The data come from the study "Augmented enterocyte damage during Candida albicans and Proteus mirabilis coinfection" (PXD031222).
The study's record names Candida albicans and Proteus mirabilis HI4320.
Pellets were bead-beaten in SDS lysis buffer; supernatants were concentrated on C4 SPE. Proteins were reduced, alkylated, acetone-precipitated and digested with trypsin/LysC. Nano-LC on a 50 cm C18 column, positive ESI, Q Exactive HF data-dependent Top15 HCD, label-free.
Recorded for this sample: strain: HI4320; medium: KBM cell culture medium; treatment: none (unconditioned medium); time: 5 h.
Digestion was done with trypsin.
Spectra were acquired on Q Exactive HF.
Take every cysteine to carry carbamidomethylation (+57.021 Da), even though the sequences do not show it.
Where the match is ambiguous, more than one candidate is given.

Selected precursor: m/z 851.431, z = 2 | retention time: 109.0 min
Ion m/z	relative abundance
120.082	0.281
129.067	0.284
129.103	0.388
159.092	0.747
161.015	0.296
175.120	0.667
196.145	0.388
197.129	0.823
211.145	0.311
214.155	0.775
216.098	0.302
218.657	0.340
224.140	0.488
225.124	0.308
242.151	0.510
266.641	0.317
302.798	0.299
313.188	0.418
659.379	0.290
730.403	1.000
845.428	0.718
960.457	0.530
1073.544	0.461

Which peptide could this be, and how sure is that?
{"QLATNTLDDAGIQWR": "99%"}

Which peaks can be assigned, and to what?
internal AG = 129.067, W immonium = 159.092, y(1) = 175.120, a(2) = 214.155, internal TN = 216.098, b(2)-H2O = 224.140, b(2)-NH3 = 225.124, b(2) = 242.151, b(3) = 313.188, y(6) = 730.403, y(7) = 845.428, y(8) = 960.457, y(9) = 1073.544